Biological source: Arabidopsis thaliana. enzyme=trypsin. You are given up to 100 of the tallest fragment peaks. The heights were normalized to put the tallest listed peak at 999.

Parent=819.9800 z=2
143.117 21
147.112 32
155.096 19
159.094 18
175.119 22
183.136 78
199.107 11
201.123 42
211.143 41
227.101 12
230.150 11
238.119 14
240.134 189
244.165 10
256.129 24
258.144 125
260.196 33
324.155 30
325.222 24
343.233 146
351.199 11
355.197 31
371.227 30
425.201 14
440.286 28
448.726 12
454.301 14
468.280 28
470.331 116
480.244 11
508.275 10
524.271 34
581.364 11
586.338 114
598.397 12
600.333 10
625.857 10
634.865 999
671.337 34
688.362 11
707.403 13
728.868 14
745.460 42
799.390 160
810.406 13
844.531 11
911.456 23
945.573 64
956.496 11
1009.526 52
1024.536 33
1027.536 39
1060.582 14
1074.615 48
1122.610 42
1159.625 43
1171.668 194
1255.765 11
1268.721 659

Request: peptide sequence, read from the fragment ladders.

From precursor m/z 819.9800 and charge 2+, the neutral mass comes to 1637.945 Da.

The y series is read from the C-terminus and starts from water plus a proton (19.018):
y1 147.112: +128.094 = K
y2 260.196: +113.084 = L/I
y4 470.331: +210.135 = a gap, perhaps L/I + P
y6 745.460: +275.129 = a gap, perhaps F + Q, or K + M(+15.99)
y7 844.531: +99.071 = V
y8 945.573: +101.042 = T
y9 1074.615: +129.042 = E
y10 1171.668: +97.053 = P
y11 1268.721: +97.053 = P
Between the last y ion and the whole peptide (MH+): 370.23 = an unresolved gap

Start at 1.007 (a proton) and follow the b series from the N-terminus:
b2 201.123: +200.116 = a gap, perhaps L/I + S, or T + V
b3 258.144: +57.021 = G
b4 371.227: +113.083 = L/I
b5 468.280: +97.053 = P

These singly charged ions give only part of the sequence: [200.116 Da]GLPPETV[275.129 Da][210.135 Da]LK. L is written for L/I.

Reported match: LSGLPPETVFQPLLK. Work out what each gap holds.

LS accounts for the 200.116 gap (calc. 200.116).
FQ accounts for the 275.129 gap (calc. 275.127).
PL accounts for the 210.135 gap (calc. 210.137).
Its calculated mass is 1637.939 Da, and the precursor gives 1637.945.

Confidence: 0.99
Explained peaks: 634.865 y11^2; 1268.721 y11; 1171.668 y10; 240.134 b3-H2O; 343.233 a4; 258.144 b3; 470.331 y4; 586.338 y10^2; 945.573 y8; 1074.615 y9; 201.123 b2; 745.460 y6; 211.143 int LP; 671.337 int PPETVF; 524.271 int PPETV; 260.196 y2; 147.112 y1; 355.197 int SGLP; 371.227 b4; 324.155 int PPE; 440.286 a5; 468.280 b5; 425.201 int PPET; 227.101 int PE; 581.364 y5-NH3; 844.531 y7; 199.107 int PE-CO; 230.150 a3; 625.857 y11-H2O^2
Likely co-fragmented peptide: GPTLLEALDQINEPK, 2+, precursor 819.44. Ions: 244.165 y2; 256.129 b3; 600.333 y5; 956.496 y8; 1027.536 y9